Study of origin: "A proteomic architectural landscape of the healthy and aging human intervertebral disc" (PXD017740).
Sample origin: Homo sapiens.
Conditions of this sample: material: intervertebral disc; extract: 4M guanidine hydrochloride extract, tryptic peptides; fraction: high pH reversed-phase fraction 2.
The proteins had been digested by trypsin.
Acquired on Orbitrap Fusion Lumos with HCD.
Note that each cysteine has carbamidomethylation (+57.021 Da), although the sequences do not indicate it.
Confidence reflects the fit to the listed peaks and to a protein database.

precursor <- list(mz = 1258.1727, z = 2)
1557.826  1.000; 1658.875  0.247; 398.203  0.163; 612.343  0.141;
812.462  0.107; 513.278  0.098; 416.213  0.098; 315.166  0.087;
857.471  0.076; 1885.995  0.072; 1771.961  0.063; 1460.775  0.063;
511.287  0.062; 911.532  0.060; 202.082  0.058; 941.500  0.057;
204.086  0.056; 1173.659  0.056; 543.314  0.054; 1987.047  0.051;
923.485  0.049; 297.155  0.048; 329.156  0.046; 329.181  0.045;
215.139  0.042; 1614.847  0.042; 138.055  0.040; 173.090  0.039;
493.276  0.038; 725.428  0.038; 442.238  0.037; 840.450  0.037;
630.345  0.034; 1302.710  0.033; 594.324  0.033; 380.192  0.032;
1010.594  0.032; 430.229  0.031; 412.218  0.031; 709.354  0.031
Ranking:
* NSITLTNLTPGTEYVVSIVALN(-nh3)GR (fair)
Fragment assignments: 202.082 [b2], 215.139 [int IT], 297.155 [b3-H2O], 315.166 [b3], 329.156 [y3], 329.181 [int LTN], 398.203 [b4-H2O], 416.213 [b4], 430.229 [int TLTN], 442.238 [y4], 511.287 [b5-H2O], 513.278 [y5], 612.343 [y6], 630.345 [b6], 725.428 [y7], 812.462 [y8], 840.450 [b8-NH3], 857.471 [b8], 911.532 [y9], 941.500 [b9-NH3], 1010.594 [y10], 1173.659 [y11], 1302.710 [y12], 1460.775 [y14], 1557.826 [y15], 1658.875 [y16], 1771.961 [y17], 1885.995 [y18], 1987.047 [y19]